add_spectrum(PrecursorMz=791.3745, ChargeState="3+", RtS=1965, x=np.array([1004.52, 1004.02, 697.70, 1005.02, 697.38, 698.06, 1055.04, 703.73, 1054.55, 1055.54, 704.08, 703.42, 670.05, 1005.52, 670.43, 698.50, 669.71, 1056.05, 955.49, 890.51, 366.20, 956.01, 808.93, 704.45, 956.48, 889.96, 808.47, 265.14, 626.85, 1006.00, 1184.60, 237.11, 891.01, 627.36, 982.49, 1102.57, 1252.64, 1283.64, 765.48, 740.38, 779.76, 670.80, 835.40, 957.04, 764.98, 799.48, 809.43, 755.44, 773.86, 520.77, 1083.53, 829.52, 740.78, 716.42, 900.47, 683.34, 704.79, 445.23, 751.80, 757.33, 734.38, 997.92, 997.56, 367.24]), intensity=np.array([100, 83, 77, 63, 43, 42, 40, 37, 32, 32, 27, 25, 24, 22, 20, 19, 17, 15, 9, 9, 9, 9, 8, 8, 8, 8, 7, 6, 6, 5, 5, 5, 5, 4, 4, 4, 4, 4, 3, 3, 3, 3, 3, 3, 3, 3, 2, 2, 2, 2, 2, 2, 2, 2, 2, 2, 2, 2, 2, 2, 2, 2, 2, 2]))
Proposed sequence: TYTPMYSYIPDGLAGHEDTLK 99%
Mods: none
Chemical formula: C107H158N24O35S
Theoretical neutral mass: 2371.1042 Da
Precursor error: -1.1 ppm
Explained intensity: 27%
Cleavages seen: 8 of 20
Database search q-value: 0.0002
From protein: Extracellular solute-binding protein, family 5 (Blon_0870, B7GQ90)
Protein positions: 332-352
Neutral mass: 2371.102 Da
Stretches of unproven order: T1-Y2, Y8-I9, P10-D11, G12-K21
Ions assigned: 237.11 a2; 265.14 b2; 366.20 b3; 367.24 b3 M+1; 520.77 y10²⁺; 626.85 y12²⁺; 670.05 y18³⁺; 703.73 y19³⁺; 757.33 b6; 764.98 y14²⁺; 808.47 y15²⁺; 889.96 y16²⁺; 955.49 y17²⁺; 1004.02 y18²⁺; 1054.55 y19²⁺; 1102.57 b9-H2O; 1252.64 y12

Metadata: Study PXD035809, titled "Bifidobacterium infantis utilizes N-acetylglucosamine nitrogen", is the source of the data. Organisms in this study: Bifidobacterium longum subsp. infantis and Bifidobacterium longum subsp. infantis ATCC 15697 = JCM 1222 = DSM 20088. Protease: trypsin. MS used: Orbitrap Fusion. Fragments were measured at unit resolution, so match them within 0.5 m/z.